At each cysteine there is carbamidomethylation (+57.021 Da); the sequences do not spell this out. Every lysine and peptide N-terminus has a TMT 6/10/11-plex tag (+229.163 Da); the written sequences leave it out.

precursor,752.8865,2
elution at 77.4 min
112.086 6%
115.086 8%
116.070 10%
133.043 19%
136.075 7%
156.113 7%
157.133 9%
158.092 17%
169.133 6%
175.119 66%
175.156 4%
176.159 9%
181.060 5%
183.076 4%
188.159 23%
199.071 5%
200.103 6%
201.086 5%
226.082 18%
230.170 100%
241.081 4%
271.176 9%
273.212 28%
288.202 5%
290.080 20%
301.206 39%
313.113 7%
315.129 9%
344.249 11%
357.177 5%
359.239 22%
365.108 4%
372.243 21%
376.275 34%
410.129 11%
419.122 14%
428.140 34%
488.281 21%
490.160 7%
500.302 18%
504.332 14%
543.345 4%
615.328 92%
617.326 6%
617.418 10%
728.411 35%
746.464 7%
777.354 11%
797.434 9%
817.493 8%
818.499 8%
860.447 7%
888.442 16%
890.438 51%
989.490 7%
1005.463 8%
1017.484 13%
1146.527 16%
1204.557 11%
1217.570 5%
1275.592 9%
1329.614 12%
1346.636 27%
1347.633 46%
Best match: AAQDLCEEALR (99%)
Modified residues: only the fixed ones | Elemental formula: C59[13C]4H106N17[15N]O22S | Error: +2.0 ppm | Cleavages seen: 10 of 10 | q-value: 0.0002 | Source protein: Pre-mRNA-processing factor 6 (PRPF6, O94906) | Species: Homo sapiens | Observed mass: 1503.758 Da | Order not shown by the fragments: none
Annotated peaks:
175.12	y1+ +R
288.20	y2+ +L
359.24	y3+ +A
488.28	y4+ +E
617.33	y5+ +E
777.35	y6+ +C
890.44	y7+ +L
1005.46	y8+ +D
1204.56	y10+ +AQ
301.21	b1+ +A
372.24	b2+ +A
500.30	b3+ +Q
615.33	b4+ +D
728.41	b5+ +L
888.44	b6+ +C
1017.48	b7+ +E
1146.53	b8+ +E
1217.57	b9+ +A
158.09	y1-NH3+
271.18	y2-NH3+
273.21	a1+
344.25	a2+
860.45	a6+
989.49	a7+
183.08	internal EA-H2O
200.10	internal AQ
201.09	internal EA
290.08	internal CE
315.13	internal AQD
357.18	internal QDL
419.12	internal CEE
490.16	internal CEEA
112.09	Imm-R-NH3
133.04	Imm-C(cam)
230.17	cleaved tag

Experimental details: The origin of the sample is Homo sapiens. Recorded for this sample: strain: KKU-100; material: biliary tract cancer cells; extract: whole proteome. Enzyme: trypsin. Measured on Q Exactive.